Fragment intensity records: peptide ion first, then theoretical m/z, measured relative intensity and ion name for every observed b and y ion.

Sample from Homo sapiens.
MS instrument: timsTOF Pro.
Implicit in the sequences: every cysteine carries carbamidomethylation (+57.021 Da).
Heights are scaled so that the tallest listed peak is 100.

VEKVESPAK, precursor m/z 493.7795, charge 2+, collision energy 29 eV
(887.483 100.0) (y8),
(531.277 66.7) (y5),
(758.441 60.6) (y7),
(630.346 59.4) (y6),
(840.446 37.6) (b8),
(456.282 35.2) (b4),
(315.203 32.7) (y3),
(402.235 31.5) (y4),
(585.324 24.2) (b5),
(229.118 23.6) (b2),
(672.356 16.4) (b6),
(357.213 12.7) (b3)

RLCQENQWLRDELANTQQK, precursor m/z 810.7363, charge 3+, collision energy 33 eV
(871.426 100.0) (b13(2+)),
(1142.548 83.5) (b18(2+)),
(658.352 80.2) (y11(2+)),
(906.944 65.9) (b14(2+)),
(618.321 60.4) (y5),
(814.884 54.9) (b12(2+)),
(1078.519 52.7) (b17(2+)),
(689.358 48.3) (y6),
(275.171 42.8) (y2),
(1000.993 34.1) (y16(2+)),
(963.966 12.1) (b15(2+)),
(504.278 11.0) (y4),
(687.324 11.0) (b5)

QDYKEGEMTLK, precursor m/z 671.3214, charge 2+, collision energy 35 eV
(807.392 100.0) (y7),
(260.197 99.2) (y2),
(678.349 63.6) (y6),
(850.358 43.2) (b7),
(492.285 41.7) (y4),
(361.245 39.4) (y3),
(621.328 38.6) (y5),
(1082.446 38.6) (b9),
(535.251 36.4) (b4),
(664.294 34.8) (b5),
(935.487 28.8) (y8),
(407.156 25.8) (b3),
(1098.550 23.5) (y9),
(721.315 19.7) (b6),
(1213.577 18.2) (y10),
(981.398 15.9) (b8)

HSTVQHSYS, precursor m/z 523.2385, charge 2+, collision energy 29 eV
(553.273 100.0) (b5),
(425.214 50.0) (b4),
(225.098 42.6) (b2),
(493.204 30.2) (y4),
(777.364 17.3) (b7),
(621.263 16.7) (y5),
(908.411 13.6) (y8),
(690.332 6.8) (b6),
(821.379 6.2) (y7)

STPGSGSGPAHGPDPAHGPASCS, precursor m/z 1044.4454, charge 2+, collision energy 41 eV
(521.202 100.0) (y5),
(883.373 70.8) (y9),
(430.193 63.9) (b5),
(715.283 63.9) (y7),
(936.417 51.4) (b11),
(578.224 40.3) (y6),
(1205.518 37.5) (b14),
(1514.644 13.9) (y16)